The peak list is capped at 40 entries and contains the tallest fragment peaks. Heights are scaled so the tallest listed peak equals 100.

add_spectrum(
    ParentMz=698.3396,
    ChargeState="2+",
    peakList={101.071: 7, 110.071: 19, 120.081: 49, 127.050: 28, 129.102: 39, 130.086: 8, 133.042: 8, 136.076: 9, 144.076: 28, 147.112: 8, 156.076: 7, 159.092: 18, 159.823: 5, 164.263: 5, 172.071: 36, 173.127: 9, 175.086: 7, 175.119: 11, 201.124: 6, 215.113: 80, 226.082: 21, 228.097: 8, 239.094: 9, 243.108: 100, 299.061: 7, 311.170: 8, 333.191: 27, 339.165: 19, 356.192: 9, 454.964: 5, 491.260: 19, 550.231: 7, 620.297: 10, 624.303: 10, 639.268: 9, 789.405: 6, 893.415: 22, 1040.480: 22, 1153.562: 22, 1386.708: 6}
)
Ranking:
1. (cam)-NALFC(cam)LESAWK (70%)
2. something unlisted (30%)
Observed mass: 1394.665 Da
Ions assigned:
120.081 imm. F
129.102 y1-H2O
130.086 y1-NH3
133.042 imm. C(cam)
144.076 a1
147.112 y1
159.092 imm. W
172.071 b1
215.113 a2
226.082 b2-NH3
243.108 b2
333.191 y2
339.165 b3-NH3
356.192 b3
491.260 y4
550.231 int(FC(cam)LE)
620.297 y5
893.415 y7
1040.480 y8
1153.562 y9

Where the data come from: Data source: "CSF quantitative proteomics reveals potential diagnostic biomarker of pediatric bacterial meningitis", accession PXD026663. This one is from Homo sapiens. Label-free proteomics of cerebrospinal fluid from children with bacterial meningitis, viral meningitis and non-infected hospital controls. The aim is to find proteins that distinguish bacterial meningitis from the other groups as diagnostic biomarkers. Protease used: trypsin. These spectra were measured on Q Exactive. Multiply charged fragments may be listed at their singly charged m/z, since the data were charge-deconvoluted.